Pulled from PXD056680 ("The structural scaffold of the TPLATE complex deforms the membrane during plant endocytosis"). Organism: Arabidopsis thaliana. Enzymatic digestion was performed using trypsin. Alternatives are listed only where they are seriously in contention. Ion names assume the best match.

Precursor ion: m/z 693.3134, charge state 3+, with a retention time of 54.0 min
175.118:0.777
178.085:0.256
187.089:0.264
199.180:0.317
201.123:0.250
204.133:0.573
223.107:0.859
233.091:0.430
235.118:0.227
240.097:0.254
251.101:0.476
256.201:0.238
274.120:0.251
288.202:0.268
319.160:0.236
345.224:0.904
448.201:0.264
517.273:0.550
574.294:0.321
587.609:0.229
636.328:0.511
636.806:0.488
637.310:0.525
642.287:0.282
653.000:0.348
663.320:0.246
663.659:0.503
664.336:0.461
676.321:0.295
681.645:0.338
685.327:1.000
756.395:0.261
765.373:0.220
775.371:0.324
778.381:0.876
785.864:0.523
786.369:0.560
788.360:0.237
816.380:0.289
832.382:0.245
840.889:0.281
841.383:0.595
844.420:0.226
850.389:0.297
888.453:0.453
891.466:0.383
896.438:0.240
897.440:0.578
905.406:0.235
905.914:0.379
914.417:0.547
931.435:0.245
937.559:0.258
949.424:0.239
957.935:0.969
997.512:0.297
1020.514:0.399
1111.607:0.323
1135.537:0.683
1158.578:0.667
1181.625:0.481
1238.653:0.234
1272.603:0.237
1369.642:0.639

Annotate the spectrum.
y1 +R 175.12, y3 +LG 345.22, y5 +GD 517.27, y6 +F 664.34, y7 +N 778.38, y8 +I 891.47, y9 +E 1020.51, y10 +D 1135.54, y11 +H 1272.60, y11++ 636.81, y12 +P 1369.64, y12++ 685.33, y14++ +SN 785.86, y16++ +EQ 914.42, y17++ +S 957.94, b2 +YS 251.10, y12-H2O++ 676.32, y15-H2O++ 840.89, y15-NH3++ 841.38, y16-H2O++ 905.41, y16-NH3++ 905.91, y17-NH3++ 949.42, b2-H2O 233.09, a2 223.11, PH internal 235.12, y11++ isotope 637.31, y14++ isotope 786.37

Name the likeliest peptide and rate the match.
{"YSEQSNPHDEINFGDLGR": 0.99}

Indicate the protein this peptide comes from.
Ubiquitin carboxyl-terminal hydrolase-related protein (At3g47910, F4JCR3), residues 606 to 623 (other genes whose proteins hold it: 4).

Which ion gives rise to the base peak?
m/z 685.327 is y12++: the last 12 residues (PHDEINFGDLGR), charge 2+.

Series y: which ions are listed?
y1, y3, y5, y6, y7, y8, y9, y10, y11, y12, y14, y16 and y17.

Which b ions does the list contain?
b2.